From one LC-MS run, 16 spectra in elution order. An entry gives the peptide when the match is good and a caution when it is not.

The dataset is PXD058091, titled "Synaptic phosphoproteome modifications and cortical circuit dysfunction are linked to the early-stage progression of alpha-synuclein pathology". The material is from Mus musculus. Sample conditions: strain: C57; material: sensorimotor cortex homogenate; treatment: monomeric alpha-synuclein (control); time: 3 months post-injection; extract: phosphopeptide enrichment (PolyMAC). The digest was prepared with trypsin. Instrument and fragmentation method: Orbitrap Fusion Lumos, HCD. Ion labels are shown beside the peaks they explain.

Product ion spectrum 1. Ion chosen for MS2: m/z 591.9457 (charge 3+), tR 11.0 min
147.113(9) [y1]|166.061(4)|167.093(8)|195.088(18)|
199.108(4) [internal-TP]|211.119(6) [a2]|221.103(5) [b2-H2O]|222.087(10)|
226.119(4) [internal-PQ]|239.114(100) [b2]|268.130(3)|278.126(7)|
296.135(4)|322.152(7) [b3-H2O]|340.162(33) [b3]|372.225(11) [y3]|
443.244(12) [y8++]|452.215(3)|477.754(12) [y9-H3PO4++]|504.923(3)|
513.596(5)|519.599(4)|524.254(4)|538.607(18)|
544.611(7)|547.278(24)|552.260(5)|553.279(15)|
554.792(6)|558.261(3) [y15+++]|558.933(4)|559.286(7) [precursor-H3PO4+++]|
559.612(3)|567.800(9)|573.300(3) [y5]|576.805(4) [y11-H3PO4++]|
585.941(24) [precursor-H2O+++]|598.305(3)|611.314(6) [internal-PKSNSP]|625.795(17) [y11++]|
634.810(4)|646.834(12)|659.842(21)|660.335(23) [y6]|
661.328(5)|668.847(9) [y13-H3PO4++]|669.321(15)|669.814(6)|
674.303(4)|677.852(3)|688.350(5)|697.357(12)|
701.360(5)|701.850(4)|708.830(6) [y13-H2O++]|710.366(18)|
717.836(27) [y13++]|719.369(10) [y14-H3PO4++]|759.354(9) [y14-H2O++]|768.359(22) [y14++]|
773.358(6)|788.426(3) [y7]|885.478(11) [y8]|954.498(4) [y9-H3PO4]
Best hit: THTPSPTS[+79.9663]PKSNSPQK
Estimated confidence: almost certain
Theoretical neutral mass: 1772.8094 Da | Intensity explained: 58% | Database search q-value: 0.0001 | Species: Mus musculus

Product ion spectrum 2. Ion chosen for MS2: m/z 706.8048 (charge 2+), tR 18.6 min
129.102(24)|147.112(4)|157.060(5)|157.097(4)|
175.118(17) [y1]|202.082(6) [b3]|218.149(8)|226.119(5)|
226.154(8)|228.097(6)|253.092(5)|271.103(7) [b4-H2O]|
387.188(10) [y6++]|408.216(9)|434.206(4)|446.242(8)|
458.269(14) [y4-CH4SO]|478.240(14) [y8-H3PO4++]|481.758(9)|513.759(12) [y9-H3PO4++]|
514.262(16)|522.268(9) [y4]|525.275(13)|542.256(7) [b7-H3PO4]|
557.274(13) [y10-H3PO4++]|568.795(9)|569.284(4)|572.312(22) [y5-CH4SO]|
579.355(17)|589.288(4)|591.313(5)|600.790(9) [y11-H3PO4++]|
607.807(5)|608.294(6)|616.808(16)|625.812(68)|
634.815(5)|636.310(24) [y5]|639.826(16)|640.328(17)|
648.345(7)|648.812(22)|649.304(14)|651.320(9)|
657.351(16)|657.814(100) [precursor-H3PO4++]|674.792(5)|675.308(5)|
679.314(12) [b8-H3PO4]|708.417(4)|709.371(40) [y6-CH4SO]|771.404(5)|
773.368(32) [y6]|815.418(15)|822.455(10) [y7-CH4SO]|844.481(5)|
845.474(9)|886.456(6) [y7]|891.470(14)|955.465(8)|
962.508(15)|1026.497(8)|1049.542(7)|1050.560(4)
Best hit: GGSSAS[+79.9663]LHNSLM[+15.9949]R
Estimated confidence: almost certain
Theoretical neutral mass: 1411.5915 Da | Intensity explained: 44% | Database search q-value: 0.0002 | Species: Mus musculus

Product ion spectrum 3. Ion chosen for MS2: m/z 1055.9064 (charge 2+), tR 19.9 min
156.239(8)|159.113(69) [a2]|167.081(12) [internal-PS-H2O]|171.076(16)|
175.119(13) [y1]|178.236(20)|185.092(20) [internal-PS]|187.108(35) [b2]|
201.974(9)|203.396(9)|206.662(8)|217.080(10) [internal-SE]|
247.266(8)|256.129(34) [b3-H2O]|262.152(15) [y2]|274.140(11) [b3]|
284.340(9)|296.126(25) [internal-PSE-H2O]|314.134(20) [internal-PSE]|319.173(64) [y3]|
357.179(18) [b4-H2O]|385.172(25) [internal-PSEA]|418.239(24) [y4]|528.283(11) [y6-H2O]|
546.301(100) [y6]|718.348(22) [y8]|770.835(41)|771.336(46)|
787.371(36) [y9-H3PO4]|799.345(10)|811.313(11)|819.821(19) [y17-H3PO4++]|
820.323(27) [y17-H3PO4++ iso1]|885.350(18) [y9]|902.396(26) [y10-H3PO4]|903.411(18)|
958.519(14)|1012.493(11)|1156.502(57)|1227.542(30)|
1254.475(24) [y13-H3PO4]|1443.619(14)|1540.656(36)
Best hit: SVSTPSEAGS[+79.9663]QDS[+79.9663]GDGAVGSR
Estimated confidence: highly likely
Competing matches: SVSTPS[+79.9663]EAGSQDS[+79.9663]GDGAVGSR - less likely
Same sequence; the site is what is uncertain.
Theoretical neutral mass: 2109.7889 Da | Intensity explained: 64% | Species: Mus musculus

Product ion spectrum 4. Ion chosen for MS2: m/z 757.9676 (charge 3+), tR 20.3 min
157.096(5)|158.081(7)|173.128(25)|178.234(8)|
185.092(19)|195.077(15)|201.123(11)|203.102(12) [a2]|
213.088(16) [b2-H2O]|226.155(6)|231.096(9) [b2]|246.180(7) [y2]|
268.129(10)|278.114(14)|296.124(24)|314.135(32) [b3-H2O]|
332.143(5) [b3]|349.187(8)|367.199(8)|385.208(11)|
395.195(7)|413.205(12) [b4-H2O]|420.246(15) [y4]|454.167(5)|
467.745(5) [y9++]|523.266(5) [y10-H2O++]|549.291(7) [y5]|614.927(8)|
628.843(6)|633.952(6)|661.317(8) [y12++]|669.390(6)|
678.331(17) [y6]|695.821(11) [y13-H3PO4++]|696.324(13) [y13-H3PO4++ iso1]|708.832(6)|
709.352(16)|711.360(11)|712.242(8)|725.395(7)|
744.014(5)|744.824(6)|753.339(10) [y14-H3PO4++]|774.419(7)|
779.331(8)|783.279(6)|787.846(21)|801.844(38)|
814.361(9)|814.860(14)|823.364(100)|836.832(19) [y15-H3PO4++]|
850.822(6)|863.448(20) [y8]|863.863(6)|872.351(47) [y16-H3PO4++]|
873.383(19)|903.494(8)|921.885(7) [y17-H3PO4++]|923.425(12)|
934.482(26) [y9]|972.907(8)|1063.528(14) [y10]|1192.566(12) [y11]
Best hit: ETTVAS[+79.9663]DS[+79.9663]EEEAGKEESSVK
Estimated confidence: almost certain
Theoretical neutral mass: 2270.8716 Da | Intensity explained: 38% | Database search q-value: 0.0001 | Species: Mus musculus

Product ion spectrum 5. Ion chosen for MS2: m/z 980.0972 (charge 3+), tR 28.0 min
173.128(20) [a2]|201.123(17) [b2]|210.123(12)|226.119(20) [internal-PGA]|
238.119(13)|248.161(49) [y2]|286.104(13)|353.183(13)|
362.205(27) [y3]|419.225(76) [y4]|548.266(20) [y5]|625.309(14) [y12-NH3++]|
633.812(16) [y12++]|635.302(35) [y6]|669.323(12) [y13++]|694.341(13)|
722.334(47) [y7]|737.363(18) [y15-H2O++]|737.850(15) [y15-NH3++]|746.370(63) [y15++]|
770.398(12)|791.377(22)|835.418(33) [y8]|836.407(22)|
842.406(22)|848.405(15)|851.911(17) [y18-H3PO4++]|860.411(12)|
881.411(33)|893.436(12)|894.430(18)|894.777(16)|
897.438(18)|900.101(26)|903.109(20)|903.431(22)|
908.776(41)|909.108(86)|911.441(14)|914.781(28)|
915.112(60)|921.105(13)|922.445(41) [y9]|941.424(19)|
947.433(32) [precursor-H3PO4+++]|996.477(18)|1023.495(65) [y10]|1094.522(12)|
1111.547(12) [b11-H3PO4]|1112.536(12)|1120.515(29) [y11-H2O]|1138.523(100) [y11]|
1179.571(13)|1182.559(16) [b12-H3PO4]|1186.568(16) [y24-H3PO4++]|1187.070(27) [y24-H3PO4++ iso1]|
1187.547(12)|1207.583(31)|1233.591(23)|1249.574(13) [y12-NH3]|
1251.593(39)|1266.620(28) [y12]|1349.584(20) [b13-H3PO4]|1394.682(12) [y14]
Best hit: LSTS[+79.9663]PATRDEAAS[+79.9663]PGAKDTSLSSEGNTK
Estimated confidence: more likely than not
Competing matches: LST[+79.9663]SPATRDEAAS[+79.9663]PGAKDTSLSSEGNTK - less likely
Same sequence; the site is what is uncertain.
Species: Mus musculus

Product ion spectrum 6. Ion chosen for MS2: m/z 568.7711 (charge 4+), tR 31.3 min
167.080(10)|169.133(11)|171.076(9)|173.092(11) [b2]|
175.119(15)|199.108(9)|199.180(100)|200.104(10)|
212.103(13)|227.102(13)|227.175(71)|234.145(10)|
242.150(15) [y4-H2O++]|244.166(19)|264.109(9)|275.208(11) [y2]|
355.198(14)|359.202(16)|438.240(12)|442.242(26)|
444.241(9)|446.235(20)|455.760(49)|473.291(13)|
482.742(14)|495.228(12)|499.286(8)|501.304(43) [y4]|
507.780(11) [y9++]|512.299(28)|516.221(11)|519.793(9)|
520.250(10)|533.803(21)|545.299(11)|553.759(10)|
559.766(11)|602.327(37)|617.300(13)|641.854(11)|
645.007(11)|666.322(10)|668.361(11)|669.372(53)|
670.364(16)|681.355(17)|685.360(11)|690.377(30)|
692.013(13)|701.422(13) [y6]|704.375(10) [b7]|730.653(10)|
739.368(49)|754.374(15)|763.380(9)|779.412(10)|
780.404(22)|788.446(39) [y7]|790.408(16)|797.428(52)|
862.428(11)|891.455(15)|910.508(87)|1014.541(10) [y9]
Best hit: ATSPPHLDGTS[+79.9663]NPESTVPEKK
Estimated confidence: less likely
Competing matches: ATS[+79.9663]PPHLDGTSNPESTVPEKK - less likely; ATSPPHLDGT[+79.9663]SNPESTVPEKK - less likely
Same sequence; the site is what is uncertain.
Species: Mus musculus

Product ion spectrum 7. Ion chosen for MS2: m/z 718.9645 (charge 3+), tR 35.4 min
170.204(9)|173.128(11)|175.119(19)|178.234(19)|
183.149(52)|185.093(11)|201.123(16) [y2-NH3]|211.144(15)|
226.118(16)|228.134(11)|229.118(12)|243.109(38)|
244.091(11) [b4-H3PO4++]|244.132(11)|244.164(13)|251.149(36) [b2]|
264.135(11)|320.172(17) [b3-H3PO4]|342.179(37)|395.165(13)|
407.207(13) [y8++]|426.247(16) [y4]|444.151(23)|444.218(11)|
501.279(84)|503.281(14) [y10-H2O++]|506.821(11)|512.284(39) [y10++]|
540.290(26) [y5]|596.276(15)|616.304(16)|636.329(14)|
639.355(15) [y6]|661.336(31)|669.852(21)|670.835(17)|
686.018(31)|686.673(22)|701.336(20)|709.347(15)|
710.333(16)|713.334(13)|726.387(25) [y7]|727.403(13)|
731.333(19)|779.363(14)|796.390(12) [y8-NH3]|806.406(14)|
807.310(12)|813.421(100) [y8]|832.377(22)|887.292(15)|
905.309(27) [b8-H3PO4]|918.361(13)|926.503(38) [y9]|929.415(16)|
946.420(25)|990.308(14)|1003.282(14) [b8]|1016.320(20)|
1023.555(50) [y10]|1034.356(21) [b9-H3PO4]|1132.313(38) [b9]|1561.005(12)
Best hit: HLS[+79.9663]S[+79.9663]TSDDEPLSSVNHAAK
Estimated confidence: less likely
Competing matches: HLS[+79.9663]STS[+79.9663]DDEPLSSVNHAAK - less likely; HLS[+79.9663]ST[+79.9663]SDDEPLSSVNHAAK - less likely; HLSS[+79.9663]TS[+79.9663]DDEPLSSVNHAAK - less likely
Same sequence; the site is what is uncertain.
Species: Mus musculus

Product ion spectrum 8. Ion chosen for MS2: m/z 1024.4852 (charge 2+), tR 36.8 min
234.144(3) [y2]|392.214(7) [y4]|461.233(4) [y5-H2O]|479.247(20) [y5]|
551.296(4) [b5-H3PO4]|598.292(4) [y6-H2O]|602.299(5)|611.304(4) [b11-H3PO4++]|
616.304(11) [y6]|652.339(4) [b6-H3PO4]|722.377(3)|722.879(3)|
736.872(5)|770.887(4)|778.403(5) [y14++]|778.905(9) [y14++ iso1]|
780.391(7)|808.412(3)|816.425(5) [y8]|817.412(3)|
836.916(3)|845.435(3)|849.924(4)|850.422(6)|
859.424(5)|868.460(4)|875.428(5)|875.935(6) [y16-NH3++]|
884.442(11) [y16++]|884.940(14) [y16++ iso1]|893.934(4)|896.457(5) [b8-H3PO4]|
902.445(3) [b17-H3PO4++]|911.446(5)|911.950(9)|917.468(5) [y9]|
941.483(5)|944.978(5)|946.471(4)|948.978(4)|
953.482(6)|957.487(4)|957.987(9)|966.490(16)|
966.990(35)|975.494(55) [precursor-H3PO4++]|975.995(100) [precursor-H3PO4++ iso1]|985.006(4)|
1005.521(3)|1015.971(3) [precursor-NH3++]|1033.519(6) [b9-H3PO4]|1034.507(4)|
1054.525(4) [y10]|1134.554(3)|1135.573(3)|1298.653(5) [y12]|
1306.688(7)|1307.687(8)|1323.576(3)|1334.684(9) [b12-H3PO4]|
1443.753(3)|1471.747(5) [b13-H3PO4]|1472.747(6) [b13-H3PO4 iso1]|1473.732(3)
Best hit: S[+79.9663]LPDRTPFHTSLHSGTSK
Estimated confidence: almost certain
Theoretical neutral mass: 2046.9524 Da | Intensity explained: 60% | Species: Mus musculus

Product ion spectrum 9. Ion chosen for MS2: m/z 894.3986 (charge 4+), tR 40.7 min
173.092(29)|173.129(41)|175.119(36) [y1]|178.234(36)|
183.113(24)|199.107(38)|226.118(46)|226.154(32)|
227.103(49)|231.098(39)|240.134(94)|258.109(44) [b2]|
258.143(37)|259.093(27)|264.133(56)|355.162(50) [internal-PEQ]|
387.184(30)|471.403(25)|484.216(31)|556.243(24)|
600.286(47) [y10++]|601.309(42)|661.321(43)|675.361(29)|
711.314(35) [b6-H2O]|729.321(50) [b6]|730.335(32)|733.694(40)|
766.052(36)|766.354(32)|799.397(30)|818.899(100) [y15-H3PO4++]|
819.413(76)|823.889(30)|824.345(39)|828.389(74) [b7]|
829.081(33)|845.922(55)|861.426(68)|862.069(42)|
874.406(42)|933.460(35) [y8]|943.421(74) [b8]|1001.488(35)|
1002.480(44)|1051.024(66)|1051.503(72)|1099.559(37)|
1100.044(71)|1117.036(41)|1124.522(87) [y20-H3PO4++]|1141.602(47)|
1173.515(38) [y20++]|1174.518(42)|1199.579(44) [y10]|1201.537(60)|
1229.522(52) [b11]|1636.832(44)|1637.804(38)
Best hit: EQRGEEVDQSAPEQEQPAT[+79.9663]VSHEEEQASTIR
Estimated confidence: about even
Competing matches: EQRGEEVDQSAPEQEQPATVS[+79.9663]HEEEQASTIR - less likely
Same sequence; the site is what is uncertain.

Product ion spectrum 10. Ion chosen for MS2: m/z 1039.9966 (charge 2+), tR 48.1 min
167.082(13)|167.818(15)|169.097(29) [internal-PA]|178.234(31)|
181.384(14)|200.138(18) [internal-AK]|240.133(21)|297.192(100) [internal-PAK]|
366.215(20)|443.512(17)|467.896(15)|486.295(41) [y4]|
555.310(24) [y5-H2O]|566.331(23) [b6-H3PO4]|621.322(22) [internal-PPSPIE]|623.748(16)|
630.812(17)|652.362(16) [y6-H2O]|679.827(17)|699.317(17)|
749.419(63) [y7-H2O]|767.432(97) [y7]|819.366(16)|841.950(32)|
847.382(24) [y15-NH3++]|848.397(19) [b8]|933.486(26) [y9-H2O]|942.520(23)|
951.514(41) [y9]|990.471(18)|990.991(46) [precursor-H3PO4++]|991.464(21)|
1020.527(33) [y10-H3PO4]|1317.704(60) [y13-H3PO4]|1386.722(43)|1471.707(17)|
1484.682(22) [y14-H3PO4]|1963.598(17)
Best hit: LSPAKS[+79.9663]PSLS[+79.9663]PSPPSPIEK
Estimated confidence: more likely than not

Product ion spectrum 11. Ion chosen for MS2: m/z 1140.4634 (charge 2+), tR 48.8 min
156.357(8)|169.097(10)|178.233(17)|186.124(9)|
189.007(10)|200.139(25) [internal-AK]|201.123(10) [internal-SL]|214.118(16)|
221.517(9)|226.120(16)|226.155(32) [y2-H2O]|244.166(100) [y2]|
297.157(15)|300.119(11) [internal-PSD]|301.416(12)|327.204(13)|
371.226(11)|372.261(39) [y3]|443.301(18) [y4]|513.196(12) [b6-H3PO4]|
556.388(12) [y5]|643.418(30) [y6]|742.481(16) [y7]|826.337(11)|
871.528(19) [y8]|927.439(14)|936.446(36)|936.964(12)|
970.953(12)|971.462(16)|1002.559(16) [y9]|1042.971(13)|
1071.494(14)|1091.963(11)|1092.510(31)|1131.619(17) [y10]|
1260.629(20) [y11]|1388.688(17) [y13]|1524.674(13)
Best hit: SGS[+79.9663]PSDNS[+79.9663]GAEEMEVSLAKPK
Estimated confidence: about even
Competing matches: SGSPS[+79.9663]DNS[+79.9663]GAEEMEVSLAKPK - less likely; S[+79.9663]GSPSDNS[+79.9663]GAEEMEVSLAKPK - less likely
Same sequence; the site is what is uncertain.
Species: Mus musculus

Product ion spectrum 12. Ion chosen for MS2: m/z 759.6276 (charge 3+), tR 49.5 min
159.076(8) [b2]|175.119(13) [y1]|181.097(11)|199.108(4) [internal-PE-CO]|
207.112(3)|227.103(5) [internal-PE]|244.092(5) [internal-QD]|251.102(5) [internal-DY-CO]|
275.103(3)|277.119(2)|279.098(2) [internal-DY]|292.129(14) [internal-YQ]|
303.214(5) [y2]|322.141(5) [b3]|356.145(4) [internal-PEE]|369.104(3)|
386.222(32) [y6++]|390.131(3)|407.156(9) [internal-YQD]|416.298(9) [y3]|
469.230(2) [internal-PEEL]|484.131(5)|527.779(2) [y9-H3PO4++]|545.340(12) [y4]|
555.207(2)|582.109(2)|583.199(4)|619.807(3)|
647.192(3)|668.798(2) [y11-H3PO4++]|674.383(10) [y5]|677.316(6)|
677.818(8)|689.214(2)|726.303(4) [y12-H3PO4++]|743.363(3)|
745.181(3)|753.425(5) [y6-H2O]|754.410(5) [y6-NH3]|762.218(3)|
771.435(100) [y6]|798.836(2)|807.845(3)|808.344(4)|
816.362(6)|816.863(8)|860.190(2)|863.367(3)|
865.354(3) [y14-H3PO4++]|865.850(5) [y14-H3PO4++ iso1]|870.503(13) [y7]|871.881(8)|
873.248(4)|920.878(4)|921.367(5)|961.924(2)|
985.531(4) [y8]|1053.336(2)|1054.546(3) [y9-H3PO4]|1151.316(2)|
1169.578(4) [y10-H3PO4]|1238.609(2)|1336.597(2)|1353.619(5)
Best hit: SAYQDYDS[+79.9663]DS[+79.9663]DVPEELKR
Estimated confidence: almost certain
Theoretical neutral mass: 2275.8559 Da | Intensity explained: 69% | Species: Mus musculus

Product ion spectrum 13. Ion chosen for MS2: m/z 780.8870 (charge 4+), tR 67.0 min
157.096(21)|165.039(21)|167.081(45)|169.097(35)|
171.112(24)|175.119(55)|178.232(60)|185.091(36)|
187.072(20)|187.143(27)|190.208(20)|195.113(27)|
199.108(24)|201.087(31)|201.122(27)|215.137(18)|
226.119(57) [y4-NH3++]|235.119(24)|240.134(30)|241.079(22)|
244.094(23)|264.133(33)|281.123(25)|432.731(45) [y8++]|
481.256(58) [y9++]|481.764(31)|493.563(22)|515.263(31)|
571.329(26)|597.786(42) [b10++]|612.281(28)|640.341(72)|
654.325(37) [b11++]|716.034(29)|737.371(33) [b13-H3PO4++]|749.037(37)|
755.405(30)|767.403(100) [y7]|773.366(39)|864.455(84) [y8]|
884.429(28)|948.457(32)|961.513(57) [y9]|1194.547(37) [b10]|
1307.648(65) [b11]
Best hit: VKEVHDELEDLPS[+79.9663]PPPPLSPPPTTSPHK
Estimated confidence: about even
Competing matches: VKEVHDELEDLPSPPPPLS[+79.9663]PPPTTSPHK - less likely
Same sequence; the site is what is uncertain.

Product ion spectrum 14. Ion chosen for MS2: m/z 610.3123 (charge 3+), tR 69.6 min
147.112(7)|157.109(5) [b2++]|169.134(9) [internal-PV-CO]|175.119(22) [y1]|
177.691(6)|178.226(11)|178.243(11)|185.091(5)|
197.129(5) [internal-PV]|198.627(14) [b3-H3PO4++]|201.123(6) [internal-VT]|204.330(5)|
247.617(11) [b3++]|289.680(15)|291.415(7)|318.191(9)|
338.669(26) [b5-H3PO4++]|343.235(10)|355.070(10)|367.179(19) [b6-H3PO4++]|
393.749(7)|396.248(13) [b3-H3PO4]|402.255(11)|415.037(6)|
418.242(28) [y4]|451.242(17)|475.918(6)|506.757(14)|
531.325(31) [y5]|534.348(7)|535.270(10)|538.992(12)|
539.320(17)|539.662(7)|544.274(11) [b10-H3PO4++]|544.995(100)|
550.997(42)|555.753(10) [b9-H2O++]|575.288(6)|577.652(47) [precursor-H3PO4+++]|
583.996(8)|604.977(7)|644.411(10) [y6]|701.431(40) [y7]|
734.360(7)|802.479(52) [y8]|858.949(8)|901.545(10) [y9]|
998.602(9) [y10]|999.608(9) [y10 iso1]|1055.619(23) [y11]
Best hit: RRT[+79.9663]LS[+79.9663]GPVTGLLATAR
Estimated confidence: almost certain
Theoretical neutral mass: 1827.9121 Da | Intensity explained: 51% | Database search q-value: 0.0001 | Species: Mus musculus

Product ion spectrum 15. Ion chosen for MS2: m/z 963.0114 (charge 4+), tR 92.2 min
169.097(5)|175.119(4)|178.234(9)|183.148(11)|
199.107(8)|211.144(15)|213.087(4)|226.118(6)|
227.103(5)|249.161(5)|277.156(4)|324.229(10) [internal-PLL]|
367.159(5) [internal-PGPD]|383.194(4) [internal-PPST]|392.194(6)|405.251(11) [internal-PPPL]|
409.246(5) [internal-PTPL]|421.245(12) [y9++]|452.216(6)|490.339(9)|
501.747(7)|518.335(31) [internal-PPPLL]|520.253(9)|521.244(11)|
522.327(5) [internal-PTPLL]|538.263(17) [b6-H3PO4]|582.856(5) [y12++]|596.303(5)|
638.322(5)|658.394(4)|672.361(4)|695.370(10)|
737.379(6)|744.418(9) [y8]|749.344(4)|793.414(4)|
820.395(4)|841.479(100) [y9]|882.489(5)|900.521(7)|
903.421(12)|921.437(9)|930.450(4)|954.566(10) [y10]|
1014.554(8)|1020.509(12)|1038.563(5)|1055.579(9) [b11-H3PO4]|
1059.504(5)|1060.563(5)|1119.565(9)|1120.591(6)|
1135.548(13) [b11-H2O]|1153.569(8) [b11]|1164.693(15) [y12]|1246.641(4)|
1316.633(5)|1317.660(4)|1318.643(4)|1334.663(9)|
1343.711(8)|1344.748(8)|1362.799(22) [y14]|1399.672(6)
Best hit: AS[+79.9663]PATQPPPLLPPSTPGPDATVVGSAPTPLLPPSATAAVK
Estimated confidence: about even
Competing matches: ASPAT[+79.9663]QPPPLLPPSTPGPDATVVGSAPTPLLPPSATAAVK - less likely
Same sequence; the site is what is uncertain.

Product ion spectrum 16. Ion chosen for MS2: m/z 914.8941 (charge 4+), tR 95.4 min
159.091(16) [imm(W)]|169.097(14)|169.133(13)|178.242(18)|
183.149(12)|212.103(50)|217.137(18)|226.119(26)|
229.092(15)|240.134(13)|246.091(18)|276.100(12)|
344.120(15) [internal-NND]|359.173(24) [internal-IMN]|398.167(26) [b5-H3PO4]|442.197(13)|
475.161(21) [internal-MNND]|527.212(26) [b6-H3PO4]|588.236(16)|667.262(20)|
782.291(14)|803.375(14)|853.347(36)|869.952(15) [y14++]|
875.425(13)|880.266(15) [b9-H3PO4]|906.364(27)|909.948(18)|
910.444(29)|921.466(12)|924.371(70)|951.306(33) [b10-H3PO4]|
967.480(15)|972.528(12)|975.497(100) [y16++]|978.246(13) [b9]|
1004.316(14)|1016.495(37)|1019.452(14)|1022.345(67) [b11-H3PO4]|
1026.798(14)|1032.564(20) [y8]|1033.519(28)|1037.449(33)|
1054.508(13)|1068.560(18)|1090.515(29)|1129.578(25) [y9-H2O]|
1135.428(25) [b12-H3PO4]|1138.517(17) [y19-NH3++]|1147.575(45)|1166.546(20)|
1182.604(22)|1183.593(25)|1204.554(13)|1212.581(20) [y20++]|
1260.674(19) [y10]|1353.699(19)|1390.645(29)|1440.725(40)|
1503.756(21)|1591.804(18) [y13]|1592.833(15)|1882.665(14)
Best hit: GAES[+79.9663]AES[+79.9663]ADAAIMNNDPNFTETIDESKKEWLI
Estimated confidence: highly likely
Theoretical neutral mass: 3655.5314 Da | Intensity explained: 34% | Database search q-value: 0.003 | Species: Mus musculus